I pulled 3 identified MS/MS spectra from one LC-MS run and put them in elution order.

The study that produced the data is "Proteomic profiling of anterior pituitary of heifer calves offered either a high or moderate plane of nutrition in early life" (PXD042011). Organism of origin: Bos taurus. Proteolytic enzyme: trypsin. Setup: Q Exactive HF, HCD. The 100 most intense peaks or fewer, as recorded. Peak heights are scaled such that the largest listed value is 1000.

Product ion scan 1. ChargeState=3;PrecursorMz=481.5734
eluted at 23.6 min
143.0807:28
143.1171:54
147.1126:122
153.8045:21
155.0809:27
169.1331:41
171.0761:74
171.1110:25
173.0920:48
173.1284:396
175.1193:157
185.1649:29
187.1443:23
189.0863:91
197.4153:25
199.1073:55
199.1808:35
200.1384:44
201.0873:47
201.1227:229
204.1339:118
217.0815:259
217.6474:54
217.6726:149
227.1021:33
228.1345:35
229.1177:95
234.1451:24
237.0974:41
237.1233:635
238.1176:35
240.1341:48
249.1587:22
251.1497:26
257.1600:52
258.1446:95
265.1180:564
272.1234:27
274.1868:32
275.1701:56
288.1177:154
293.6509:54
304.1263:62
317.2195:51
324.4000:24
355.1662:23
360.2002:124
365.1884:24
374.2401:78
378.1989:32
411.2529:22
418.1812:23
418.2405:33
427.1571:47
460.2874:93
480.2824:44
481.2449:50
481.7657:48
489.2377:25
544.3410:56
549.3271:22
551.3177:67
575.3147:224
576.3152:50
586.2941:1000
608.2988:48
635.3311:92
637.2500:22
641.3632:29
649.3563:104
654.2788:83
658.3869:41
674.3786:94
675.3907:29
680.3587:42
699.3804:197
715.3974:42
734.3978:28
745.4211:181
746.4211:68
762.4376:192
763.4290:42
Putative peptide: NLHSSDMNGLVQK (confidence 0.90)
Precursor mass error: +0.0 ppm
Bond coverage: 8 of 12
Interpreted peaks:
y1	147.11
y2	275.17
y3	374.24
y5	544.34
y6	658.39
y11^2	608.30
b2	228.13
b3	365.19
b6	654.28
y2-H2O	257.16
y2-NH3	258.14
y6-NH3	641.36
b6-NH3	637.25
a2	200.14

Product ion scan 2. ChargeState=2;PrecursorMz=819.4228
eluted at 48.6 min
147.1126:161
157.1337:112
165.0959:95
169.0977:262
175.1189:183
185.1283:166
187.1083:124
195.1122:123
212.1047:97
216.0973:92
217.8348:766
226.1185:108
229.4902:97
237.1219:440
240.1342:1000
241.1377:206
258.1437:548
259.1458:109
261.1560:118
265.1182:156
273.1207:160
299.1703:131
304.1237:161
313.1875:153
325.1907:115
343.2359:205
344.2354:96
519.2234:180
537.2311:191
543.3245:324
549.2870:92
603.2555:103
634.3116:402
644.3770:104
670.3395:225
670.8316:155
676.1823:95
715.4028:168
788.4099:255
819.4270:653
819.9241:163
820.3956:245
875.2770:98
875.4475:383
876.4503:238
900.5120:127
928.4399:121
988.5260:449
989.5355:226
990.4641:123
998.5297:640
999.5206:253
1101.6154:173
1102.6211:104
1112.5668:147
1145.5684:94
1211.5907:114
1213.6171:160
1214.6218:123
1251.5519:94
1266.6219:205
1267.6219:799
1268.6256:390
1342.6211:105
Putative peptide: TYSNAIISPNLETSK (confidence 0.90)
Precursor mass error: +0.1 ppm
Bond coverage: 6 of 14
Interpreted peaks:
y1	147.11
y7	788.41
y8	875.45
y9	988.53
y10	1101.62
b2	265.12
b5	537.23
b5-H2O	519.22
a2	237.12
precursor^2	819.43
precursor^2+i	819.92
y8+i	876.45
y9+i	989.54
y10+i	1102.62
Probable second peptide in the scan: ALIGATNPADATPGTIR (2+), giving y1 175.12, b2 185.13, y5 543.32, y6 644.38, y10 998.53, y11 1112.57, y12 1213.62

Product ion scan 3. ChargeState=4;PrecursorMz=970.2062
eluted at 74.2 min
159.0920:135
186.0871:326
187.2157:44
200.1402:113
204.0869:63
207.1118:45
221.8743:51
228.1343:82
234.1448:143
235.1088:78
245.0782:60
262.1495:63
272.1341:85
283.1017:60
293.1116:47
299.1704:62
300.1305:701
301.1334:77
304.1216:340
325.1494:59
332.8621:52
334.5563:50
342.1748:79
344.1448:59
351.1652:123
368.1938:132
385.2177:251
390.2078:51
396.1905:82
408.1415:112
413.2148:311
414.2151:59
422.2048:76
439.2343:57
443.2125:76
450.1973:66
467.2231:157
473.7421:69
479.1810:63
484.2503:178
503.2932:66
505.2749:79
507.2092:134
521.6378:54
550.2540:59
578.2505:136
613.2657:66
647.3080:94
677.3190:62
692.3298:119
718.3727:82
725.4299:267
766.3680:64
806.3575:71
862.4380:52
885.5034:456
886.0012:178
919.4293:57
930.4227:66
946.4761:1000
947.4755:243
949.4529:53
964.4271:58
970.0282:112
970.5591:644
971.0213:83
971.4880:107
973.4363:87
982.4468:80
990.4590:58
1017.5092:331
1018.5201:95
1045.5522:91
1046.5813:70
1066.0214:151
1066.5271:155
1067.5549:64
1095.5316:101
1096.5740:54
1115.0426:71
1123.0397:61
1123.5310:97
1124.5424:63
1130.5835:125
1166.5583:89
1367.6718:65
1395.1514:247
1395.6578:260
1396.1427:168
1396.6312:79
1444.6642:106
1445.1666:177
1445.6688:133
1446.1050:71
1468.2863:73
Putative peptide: ANNIAYEDVVGGEDWNPVEEKIESQTQEEVRDSK (confidence 0.90)
Precursor mass error: +0.8 ppm
Bond coverage: 14 of 33
Interpreted peaks:
y2	234.14
y4	505.27
y7	862.44
y17^2	1017.51
y18^2	1066.02
y19^2	1123.04
y24^2	1395.15
y24^3	930.42
b2	186.09
b3	300.13
b4	413.21
b5	484.25
b6	647.31
b9	990.46
b26^2	1444.66
y13-NH3^2	766.37
b3-NH3	283.10
b4-NH3	396.19
b5-NH3	467.22
b9-NH3	973.44
a3	272.13
a4	385.22
internal NIA	299.17
internal NNI	342.17
internal EDV	344.14
internal YED	408.14
internal EDVV	443.21
internal AYED	479.18
internal YEDV	507.21
imm. W	159.09
b3+i	301.13
b4+i	414.22
y18^2+i	1066.53
y24^2+i	1395.66
b26^2+i	1445.17
b26^2+2i	1445.67